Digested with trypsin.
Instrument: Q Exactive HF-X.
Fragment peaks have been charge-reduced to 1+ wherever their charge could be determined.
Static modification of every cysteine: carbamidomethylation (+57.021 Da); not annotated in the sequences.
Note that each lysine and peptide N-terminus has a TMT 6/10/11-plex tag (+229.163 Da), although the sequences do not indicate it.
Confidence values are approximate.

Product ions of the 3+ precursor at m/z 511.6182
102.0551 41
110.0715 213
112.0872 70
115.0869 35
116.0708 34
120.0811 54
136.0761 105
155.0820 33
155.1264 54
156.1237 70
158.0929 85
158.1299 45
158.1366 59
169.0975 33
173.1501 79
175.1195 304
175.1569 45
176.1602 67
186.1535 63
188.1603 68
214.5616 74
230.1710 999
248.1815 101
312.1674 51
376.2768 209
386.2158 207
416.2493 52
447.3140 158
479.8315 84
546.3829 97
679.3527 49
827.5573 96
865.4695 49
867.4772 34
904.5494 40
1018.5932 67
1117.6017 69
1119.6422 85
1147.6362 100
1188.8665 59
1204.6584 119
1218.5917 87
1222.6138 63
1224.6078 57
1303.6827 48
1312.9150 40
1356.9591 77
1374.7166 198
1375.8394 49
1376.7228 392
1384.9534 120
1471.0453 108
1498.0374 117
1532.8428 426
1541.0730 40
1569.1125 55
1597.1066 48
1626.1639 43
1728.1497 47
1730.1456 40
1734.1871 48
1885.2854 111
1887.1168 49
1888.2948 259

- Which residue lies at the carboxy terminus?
  R, that is, arginine.

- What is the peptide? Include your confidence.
  WMKNEGPGR
P(correct): 99%
Alternatives: none in contention

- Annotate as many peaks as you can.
  102.06: immonium E
112.09: immonium R-NH3
158.09: y(1)-NH3
175.12: y(1)
230.17: cleaved tag
312.17: y(3)-NH3
386.22: y(4)
416.25: b(1)
904.55: b(3)
1018.59: b(4)
1117.60: y(8)
1119.64: a(5)
1147.64: b(5)
1204.66: b(6)
1532.84: precursor

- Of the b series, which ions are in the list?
  b1, b3, b4, b5 and b6.

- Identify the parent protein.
  DnaJ homolog subfamily C member 25 (DNAJC25, Q9H1X3), residues 346 to 354.

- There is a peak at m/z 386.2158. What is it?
  m/z 386.2158 is assigned as y(4), that is, the last 4 residues (GPGR), charge 1+.

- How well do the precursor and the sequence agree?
  Theoretical m/z = 511.6184, thus error = -0.5 ppm.